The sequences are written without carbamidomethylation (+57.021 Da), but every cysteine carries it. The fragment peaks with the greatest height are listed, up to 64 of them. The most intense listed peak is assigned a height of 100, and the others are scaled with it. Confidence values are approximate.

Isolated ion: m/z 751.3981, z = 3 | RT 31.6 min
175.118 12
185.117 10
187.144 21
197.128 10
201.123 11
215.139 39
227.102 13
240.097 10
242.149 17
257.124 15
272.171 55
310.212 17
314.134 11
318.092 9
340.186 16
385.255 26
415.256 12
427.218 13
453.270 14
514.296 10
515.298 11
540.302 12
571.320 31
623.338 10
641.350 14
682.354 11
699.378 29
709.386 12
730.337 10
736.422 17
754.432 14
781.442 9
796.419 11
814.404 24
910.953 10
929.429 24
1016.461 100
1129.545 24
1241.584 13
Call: LTISPELLQQLSDDQGELPR
ID confidence: 99%
Competing matches: -
Modified residues: none
Molecular formula: C97H162N26O35
Mass error: +1.3 ppm
Bonds covered: 14 of 19
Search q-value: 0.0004
Observed mass: 2251.172 Da
Matched peaks: 175.118: y1+, 187.144: a2+, 197.128: b2-H2O+, 201.123: internal IS, 215.139: b2+, 227.102: internal PE, 242.149: internal LQ, 257.124: internal QQ, 272.171: y2+, 310.212: b3-H2O+, 314.134: internal SPE, 318.092: internal SDD, 340.186: internal PEL, 385.255: y3+, 415.256: b4+, 427.218: internal ISPE, 453.270: internal PELL, 514.296: y4+, 571.320: y5+, 623.338: b6-H2O+, 641.350: b6+, 682.354: y6-NH3+, 699.378: y6+, 709.386: internal PELLQQ, 736.422: b7-H2O+, 754.432: b7+, 814.404: y7+, 910.953: y16-NH3++, 929.429: y8+, 1016.461: y9+, 1129.545: y10+

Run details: Conditions of this sample: material: biological traces on historical clothing; extract: SDS-PAGE single band, trypsin digest. Cleaved with trypsin. MS/MS acquired on Orbitrap Astral.